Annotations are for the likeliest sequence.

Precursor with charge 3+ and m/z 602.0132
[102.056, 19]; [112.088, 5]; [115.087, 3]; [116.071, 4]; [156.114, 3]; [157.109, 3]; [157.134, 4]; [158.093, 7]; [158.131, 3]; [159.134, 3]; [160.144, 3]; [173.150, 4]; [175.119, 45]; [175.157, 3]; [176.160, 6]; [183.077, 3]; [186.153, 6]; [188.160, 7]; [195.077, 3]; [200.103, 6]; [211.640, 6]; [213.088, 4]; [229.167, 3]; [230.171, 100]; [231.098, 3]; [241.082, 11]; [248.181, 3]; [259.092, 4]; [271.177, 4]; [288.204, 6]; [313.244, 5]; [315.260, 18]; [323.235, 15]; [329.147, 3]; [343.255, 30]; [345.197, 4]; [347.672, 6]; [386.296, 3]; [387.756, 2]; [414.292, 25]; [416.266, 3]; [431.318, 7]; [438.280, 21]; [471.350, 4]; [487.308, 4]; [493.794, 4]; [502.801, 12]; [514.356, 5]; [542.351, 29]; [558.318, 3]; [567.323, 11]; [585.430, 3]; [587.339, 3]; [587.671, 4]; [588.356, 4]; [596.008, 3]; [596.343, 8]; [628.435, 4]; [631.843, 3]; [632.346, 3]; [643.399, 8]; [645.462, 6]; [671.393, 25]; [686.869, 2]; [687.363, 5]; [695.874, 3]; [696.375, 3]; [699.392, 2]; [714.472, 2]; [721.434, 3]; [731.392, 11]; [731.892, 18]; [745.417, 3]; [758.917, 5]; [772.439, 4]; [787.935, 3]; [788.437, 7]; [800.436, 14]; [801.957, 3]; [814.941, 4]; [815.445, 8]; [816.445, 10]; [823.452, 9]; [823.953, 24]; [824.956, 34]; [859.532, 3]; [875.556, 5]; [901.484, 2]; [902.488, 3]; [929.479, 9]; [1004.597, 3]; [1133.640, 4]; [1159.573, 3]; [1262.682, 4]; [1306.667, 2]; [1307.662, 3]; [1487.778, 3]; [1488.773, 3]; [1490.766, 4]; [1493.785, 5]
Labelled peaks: 175.119 = y1, 288.204 = y2, 645.462 = y3, 323.235 = y3++, 387.756 = y4++, 875.556 = y5, 438.280 = y5++, 1004.597 = y6, 502.801 = y6++, 1133.640 = y7, 567.323 = y7++, 1262.682 = y8, 631.843 = y8++, 695.874 = y9++, 731.392 = y10++, 343.255 = b1, 414.292 = b2, 542.351 = b3, 671.393 = b4, 800.436 = b5, 929.479 = b6, 1159.573 = b8, 758.917 = b9++, 157.109 = y1-H2O, 158.093 = y1-NH3, 271.177 = y2-NH3, 628.435 = y3-NH3, 493.794 = y6-H2O++, 558.318 = y7-H2O++, 686.869 = y9-H2O++, 687.363 = y9-NH3++, 315.260 = a1, 386.296 = a2, 514.356 = a3, 643.399 = a4, 772.439 = a5, 901.484 = a6, 596.008 = prec-H2O+++, 596.343 = prec-NH3+++, 200.103 = int. AQ, 213.088 = int. ET-H2O, 231.098 = int. ET, 241.082 = int. EE-H2O, 259.092 = int. EE, 329.147 = int. AQE, 471.350 = int. K(+229.16)L, 487.308 = int. EK(+229.16), 588.356 = int. TEK(+229.16), 102.056 = imm E, 112.088 = imm R-NH3, 230.171 = tag ion, 632.346 = y8++ isotope, 696.375 = y9++ isotope, 731.892 = y10++ isotope
Rank 1: (+229.16)-LAQEEETEK(+229.16)LR
Estimated confidence: almost certain
Other possibilities: none close
Mods: a TMT 6/10/11-plex tag on the N-terminus and a TMT 6/10/11-plex tag on K9; Formula: C72[13C]8H136N18[15N]2O26; Monoisotopic mass: 1803.0144 Da; Error: +1.9 ppm; Matched intensity: 70%; Cleavages seen: 10 of 10; Source protein: Ankyrin repeat domain-containing protein 2 (Ankrd2, Q9WV06); Position in protein: 18-28; Taxon: Mus musculus; Measured neutral mass: 1803.018 Da; Stretches of unproven order: none

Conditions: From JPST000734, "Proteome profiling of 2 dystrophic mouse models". The origin of the sample is Mus musculus. The digestion used trypsin. Instrument: Q Exactive (fragmentation by HCD).